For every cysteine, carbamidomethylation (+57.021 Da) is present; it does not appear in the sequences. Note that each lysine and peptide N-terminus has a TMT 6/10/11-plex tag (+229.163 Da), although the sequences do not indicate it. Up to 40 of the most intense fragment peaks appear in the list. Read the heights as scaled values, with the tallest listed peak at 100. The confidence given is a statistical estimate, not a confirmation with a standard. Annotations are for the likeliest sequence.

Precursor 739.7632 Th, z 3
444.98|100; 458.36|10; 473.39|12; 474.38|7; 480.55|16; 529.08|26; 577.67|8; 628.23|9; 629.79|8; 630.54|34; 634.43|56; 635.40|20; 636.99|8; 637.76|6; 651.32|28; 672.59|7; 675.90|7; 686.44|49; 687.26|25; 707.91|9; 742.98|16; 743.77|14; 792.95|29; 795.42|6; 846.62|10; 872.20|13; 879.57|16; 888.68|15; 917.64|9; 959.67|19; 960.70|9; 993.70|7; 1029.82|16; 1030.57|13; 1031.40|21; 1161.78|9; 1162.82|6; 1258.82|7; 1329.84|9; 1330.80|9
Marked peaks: 444.98 [b4^2], 634.43 [y6], 686.44 [b9^2], 792.95 [b11^2], 651.32 [b8^2], 529.08 [b6^2], 635.40 [y6 M+1], 959.67 [b5], 742.98 [b10^2], 480.55 [b5^2 or y4], 888.68 [b4], 846.62 [y8], 1329.84 [y13], 960.70 [b5 M+1], 1161.78 [y11], 1330.80 [y13 M+1], 917.64 [y9], 577.67 [b7^2], 1258.82 [y12], 1162.82 [y11 M+1]
Match: VKSDAPPFALVPGASFR (very high, 99%)
Mods: only the fixed ones | Intensity explained: 65% | Bonds covered: 8 of 16 | Neutral mass: 2216.268 Da

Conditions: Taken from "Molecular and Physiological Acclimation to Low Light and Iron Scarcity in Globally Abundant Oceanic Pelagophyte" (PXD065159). Sample from Pelagomonas calceolata. The sample: strain: CCMP1756; material: cells; medium: Aquil synthetic seawater; mixed conditions: iron replete, deplete and resupply at high and low light, day and night, plus pooled reference; fraction: 10. Protease for the digest: trypsin. These are CID spectra acquired on LTQ Orbitrap Velos. Low-resolution MS/MS; allow 0.5 m/z on fragment masses.